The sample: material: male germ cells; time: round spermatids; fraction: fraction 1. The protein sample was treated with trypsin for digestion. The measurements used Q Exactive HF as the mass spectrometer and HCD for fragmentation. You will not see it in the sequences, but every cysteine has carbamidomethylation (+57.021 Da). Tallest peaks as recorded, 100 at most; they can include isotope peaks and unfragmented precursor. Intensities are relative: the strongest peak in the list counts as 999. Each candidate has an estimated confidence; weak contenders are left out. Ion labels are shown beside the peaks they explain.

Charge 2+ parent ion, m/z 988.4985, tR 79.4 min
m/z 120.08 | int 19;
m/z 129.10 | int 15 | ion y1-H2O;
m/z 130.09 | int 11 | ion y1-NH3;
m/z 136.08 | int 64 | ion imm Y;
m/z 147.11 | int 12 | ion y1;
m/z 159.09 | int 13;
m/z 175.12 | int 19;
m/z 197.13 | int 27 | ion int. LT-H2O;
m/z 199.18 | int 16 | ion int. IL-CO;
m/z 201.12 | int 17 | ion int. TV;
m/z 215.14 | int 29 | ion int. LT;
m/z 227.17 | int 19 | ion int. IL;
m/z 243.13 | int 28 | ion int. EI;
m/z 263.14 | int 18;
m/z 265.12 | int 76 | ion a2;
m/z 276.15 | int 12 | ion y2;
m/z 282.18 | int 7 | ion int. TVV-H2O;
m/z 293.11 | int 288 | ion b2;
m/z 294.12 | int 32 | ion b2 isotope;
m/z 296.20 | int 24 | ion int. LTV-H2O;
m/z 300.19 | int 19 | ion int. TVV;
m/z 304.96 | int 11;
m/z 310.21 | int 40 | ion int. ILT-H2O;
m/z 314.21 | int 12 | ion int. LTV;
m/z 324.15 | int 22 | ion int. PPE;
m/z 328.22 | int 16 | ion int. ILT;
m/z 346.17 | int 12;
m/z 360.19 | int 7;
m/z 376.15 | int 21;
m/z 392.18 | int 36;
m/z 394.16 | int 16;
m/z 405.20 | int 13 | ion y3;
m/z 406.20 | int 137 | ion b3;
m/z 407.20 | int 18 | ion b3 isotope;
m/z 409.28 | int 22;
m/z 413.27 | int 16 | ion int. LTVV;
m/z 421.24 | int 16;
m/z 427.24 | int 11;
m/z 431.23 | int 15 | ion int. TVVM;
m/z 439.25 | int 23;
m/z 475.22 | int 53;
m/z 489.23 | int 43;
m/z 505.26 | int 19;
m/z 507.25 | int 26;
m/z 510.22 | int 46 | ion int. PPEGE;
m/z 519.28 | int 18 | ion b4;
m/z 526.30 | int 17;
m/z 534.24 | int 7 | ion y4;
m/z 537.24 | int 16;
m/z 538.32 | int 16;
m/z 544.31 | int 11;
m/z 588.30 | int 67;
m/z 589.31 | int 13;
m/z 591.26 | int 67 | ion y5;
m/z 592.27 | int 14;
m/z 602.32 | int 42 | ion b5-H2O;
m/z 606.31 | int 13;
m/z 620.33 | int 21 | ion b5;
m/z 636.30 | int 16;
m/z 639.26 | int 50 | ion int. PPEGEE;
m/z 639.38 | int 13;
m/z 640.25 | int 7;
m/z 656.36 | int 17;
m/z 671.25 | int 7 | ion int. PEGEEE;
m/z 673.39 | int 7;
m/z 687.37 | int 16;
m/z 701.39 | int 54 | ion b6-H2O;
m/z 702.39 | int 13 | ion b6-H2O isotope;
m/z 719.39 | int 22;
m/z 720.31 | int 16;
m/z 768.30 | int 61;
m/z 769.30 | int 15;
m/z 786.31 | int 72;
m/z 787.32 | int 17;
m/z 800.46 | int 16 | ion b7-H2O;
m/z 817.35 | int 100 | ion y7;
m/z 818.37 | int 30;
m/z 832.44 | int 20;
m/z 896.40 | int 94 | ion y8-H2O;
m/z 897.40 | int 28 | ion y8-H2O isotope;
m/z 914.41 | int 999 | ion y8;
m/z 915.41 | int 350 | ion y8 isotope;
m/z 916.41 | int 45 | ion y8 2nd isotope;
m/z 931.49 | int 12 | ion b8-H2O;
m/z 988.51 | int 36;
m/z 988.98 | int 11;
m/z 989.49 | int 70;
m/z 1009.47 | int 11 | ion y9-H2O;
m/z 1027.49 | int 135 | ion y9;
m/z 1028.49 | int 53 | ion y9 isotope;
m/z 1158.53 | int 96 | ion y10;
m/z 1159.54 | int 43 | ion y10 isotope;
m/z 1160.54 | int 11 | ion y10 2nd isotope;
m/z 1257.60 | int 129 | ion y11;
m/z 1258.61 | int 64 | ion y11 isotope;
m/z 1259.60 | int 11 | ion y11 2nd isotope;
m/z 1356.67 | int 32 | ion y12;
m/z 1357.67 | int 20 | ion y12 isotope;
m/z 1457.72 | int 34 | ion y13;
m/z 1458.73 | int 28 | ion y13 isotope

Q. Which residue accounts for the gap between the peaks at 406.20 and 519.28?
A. The gap comes to 113.08. The residue that fits is leucine or isoleucine (L/I), residue mass 113.08.

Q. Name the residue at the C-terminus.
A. It is lysine (K).

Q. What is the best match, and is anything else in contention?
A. YEILTVVMLPPEGEEEK (confidence 99%)

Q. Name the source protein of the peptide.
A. Coiled-coil domain-containing protein 39 (Ccdc39, Q9D5Y1), residues 642 to 658.